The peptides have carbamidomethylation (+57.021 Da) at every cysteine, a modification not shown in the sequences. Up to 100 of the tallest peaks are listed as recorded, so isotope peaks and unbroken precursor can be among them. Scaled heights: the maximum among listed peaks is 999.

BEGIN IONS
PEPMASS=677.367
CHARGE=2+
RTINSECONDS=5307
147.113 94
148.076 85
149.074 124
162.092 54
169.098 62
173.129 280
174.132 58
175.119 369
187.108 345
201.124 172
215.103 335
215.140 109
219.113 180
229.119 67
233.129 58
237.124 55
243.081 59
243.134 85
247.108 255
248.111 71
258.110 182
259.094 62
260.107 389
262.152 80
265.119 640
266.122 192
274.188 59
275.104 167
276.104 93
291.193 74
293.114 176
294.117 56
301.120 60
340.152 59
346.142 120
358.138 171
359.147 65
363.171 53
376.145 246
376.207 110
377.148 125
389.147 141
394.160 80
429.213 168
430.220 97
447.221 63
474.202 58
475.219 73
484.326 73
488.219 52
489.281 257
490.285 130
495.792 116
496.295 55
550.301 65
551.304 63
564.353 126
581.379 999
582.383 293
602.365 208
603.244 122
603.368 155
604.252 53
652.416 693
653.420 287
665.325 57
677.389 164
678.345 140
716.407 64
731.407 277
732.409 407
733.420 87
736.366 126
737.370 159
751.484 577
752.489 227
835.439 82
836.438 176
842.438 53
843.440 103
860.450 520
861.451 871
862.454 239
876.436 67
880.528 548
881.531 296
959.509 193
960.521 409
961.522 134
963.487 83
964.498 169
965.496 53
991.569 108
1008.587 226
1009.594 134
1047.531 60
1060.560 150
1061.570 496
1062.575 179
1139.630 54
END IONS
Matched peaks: y1 175.119, a2 187.108, b2 215.103, y2 274.188, b3 346.142, internal MQE 389.147, b4 474.202, y4 484.326, internal VMQE 488.219, y9-H2O(2+) 495.792, y9-H2O(2+)+i 496.295, y5-NH3 564.353, y5 581.379, y5+i 582.383, b5 603.244, b5+i 604.252, y6 652.416, y6+i 653.420, y7 751.484, y7+i 752.489, y8 880.528, y8+i 881.531, y9 1008.587, y9+i 1009.594, y10 1139.630
Candidates, best first:
1) DVMQEVAPPIVR (99%)
Theoretical neutral mass: 1352.7122 Da
Intensity explained: 35%
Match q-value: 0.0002
Source protein: Juvenile hormone binding protein (an0128, Q402D8)

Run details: Organism: Bombyx mori. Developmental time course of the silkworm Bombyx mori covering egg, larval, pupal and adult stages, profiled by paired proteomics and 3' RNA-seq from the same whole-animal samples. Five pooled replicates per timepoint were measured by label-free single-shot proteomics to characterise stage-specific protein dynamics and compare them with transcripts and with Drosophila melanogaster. The sample: material: whole animal; time: pupa, day 3 post-pupation; stage: pupa. Enzymatic digestion was performed using trypsin. The peptide ions were fragmented by HCD; the mass spectrometer was Orbitrap Exploris 480.